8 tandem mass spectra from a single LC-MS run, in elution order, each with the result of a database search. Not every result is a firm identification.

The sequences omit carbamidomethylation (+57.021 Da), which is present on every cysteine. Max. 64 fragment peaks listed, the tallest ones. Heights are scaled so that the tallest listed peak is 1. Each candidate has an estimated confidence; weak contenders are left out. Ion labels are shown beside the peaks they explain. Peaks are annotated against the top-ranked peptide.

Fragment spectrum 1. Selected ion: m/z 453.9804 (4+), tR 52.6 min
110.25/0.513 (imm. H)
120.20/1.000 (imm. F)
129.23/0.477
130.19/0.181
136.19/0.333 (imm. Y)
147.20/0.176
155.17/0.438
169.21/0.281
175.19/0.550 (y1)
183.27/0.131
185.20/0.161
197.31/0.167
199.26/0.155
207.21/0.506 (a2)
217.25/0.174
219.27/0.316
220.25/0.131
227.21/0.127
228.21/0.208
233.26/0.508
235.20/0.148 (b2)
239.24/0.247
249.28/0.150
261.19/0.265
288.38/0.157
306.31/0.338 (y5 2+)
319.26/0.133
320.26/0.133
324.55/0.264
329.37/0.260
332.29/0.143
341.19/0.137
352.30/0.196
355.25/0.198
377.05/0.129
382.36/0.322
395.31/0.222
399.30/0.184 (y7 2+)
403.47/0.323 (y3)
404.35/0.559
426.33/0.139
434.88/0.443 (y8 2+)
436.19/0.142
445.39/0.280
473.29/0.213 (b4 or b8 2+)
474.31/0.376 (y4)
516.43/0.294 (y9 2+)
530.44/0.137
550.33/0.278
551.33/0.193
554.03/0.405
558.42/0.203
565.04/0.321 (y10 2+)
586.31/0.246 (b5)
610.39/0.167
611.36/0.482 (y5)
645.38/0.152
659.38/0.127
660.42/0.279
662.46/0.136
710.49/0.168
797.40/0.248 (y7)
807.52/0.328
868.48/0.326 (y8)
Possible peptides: {"SFTHLVPYAGEHAVER": "99%"}

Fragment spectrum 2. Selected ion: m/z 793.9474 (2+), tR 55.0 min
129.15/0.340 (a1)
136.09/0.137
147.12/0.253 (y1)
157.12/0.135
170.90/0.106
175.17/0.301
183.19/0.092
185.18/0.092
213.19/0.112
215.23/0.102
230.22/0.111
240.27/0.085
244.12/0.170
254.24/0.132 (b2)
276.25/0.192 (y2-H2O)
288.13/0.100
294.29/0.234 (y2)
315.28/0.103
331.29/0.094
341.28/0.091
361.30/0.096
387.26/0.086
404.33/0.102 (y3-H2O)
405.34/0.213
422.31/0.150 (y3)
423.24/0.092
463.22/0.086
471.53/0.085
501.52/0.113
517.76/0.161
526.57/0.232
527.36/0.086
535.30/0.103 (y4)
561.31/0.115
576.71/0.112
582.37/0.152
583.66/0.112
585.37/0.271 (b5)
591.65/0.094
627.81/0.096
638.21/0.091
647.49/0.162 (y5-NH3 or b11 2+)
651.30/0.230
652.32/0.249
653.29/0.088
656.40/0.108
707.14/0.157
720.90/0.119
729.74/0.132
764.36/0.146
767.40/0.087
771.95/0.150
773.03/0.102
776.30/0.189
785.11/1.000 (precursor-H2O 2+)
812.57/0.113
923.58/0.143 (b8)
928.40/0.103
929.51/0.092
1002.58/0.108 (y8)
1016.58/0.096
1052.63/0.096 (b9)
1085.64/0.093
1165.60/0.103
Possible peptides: {"RPTTEPLKEIQFK": "99%"}

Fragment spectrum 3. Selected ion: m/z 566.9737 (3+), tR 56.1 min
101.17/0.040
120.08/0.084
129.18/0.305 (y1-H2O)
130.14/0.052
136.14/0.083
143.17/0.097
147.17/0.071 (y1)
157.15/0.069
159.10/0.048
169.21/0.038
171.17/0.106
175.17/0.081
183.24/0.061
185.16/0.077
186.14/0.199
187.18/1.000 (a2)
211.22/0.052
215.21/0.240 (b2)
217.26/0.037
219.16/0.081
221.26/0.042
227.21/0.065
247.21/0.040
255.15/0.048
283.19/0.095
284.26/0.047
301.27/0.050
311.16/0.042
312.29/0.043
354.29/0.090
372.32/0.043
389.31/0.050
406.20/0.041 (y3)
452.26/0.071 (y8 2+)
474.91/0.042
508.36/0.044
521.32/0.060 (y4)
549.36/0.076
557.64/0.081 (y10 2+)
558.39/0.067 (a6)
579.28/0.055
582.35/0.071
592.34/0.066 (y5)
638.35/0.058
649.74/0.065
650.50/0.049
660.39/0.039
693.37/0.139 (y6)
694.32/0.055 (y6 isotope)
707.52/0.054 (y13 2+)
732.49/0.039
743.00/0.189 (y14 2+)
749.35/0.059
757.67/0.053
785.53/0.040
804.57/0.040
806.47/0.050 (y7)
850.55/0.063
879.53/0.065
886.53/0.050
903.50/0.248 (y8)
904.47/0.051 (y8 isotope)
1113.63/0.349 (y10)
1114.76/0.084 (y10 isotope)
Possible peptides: {"TLADGKPLPLTADQMK": "99%"}

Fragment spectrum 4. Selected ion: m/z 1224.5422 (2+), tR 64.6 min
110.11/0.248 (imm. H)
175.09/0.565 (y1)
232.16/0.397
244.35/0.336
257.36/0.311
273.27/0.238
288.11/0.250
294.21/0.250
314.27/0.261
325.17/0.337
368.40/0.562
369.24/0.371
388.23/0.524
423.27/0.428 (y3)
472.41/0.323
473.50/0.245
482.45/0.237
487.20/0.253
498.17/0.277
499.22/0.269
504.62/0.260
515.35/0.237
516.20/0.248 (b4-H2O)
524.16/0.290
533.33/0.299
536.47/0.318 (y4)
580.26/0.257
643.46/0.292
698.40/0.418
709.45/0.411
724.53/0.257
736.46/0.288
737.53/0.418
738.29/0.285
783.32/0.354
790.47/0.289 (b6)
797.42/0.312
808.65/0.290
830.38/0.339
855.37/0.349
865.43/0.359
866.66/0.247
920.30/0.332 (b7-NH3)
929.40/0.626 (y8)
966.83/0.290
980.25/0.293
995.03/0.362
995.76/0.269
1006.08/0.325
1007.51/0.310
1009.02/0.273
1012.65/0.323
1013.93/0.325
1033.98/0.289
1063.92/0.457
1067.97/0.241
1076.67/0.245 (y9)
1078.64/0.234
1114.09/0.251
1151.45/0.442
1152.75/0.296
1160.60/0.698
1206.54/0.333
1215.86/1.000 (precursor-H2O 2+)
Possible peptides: {"EQM(+15.99)EQQFSSNFFGAHQLTM(+15.99)R": "90%"}

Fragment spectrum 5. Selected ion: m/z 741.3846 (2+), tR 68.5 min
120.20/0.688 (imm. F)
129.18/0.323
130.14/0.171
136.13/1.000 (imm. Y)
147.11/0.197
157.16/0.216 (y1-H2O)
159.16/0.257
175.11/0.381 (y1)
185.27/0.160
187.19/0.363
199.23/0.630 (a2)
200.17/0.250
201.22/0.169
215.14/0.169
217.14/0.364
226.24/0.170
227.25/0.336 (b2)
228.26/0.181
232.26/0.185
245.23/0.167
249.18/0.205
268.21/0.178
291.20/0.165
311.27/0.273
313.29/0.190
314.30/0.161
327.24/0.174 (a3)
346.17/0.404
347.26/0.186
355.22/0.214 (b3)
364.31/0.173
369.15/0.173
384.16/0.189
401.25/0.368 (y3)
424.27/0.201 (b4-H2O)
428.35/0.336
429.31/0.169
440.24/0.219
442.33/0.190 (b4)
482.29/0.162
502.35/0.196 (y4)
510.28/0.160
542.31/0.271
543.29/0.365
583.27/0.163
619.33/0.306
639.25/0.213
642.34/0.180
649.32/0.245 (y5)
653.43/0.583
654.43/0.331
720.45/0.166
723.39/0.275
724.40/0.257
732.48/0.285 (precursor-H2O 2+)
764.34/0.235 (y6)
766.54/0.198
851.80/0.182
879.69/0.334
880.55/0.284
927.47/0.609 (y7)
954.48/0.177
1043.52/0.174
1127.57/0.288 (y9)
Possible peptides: {"LIQSIYDFTPER": "99%"}

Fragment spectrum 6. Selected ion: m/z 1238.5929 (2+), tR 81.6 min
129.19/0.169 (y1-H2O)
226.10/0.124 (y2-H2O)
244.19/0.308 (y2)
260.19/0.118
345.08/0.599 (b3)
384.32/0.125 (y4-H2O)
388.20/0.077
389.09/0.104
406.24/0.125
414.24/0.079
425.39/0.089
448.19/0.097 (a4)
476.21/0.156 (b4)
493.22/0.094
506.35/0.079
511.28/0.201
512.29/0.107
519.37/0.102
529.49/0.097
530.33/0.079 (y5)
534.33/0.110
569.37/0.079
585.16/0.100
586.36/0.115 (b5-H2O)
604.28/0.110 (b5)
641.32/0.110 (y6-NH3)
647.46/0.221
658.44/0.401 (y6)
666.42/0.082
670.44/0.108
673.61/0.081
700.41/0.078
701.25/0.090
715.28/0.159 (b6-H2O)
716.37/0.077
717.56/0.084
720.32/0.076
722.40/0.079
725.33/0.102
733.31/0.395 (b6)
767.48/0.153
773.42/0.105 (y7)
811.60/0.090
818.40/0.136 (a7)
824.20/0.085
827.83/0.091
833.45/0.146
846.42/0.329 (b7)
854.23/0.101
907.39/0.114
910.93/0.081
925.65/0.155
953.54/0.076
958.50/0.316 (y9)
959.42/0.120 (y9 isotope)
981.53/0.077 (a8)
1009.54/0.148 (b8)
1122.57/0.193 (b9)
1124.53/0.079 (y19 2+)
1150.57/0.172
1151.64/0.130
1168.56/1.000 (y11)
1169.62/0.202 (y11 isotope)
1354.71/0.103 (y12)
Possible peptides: {"DNDMKELYLWPINADQQGTPK": "99%"}

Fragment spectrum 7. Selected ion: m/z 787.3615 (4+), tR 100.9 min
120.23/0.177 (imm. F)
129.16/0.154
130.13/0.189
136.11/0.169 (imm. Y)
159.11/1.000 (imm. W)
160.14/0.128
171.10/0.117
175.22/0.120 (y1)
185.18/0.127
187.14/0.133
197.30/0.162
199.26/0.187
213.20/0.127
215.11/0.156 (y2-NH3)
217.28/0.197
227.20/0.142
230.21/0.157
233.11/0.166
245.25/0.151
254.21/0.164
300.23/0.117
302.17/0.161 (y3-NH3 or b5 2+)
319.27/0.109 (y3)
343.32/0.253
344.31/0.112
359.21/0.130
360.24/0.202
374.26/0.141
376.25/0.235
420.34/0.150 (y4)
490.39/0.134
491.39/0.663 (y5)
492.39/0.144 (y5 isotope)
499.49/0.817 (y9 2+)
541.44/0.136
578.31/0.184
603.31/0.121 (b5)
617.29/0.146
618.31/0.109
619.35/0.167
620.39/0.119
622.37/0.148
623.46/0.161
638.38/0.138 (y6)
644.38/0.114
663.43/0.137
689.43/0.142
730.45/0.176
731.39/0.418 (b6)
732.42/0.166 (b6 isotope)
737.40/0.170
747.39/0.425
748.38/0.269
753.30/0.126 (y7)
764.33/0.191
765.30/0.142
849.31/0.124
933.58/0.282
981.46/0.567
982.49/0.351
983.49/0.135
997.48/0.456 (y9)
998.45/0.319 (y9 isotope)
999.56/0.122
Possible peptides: {"LPMNFQPYDSDADWVITGVPFDM(+15.99)ATSGR": "75%", "LPM(+15.99)NFQPYDSDADWVITGVPFDMATSGR": "15%"}
Too few site-determining ions to place the modification firmly.

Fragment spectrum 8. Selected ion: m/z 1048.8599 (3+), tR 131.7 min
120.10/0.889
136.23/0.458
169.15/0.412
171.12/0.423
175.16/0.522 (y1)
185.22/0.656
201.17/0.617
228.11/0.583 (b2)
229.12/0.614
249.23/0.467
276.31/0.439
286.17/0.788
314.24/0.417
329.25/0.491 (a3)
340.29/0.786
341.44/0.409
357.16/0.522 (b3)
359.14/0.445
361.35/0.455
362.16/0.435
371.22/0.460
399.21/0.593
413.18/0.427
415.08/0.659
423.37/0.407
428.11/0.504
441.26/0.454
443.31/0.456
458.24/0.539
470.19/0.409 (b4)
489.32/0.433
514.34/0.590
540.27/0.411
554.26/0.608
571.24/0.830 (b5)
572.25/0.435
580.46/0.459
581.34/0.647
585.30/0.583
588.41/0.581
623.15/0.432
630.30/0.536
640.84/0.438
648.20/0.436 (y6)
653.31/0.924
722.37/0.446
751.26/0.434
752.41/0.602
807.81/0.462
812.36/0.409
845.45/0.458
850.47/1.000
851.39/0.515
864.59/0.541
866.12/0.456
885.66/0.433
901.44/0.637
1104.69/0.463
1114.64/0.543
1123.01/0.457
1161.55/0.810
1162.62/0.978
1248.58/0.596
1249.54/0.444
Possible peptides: {"NLEITQNLAGGVENTLAAVLDCTVTPMGSR": "60%", "FTDAQGNQQEGIITSGTFSPTLGYSIALAR with an M+1 precursor": "10%"}
Another sequence also explains some of the peaks.

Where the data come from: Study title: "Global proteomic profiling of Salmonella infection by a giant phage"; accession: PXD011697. Sample species: Salmonella phage SPN3US. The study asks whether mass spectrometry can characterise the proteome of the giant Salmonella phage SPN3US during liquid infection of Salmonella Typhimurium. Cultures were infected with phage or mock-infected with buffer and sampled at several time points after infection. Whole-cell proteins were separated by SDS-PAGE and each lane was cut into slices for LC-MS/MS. The sample: material: cells; medium: M9CA medium with glucose. Digest: trypsin. Note that the instrument was Orbitrap Fusion Lumos. Fragment m/z values are accurate only to about 0.5.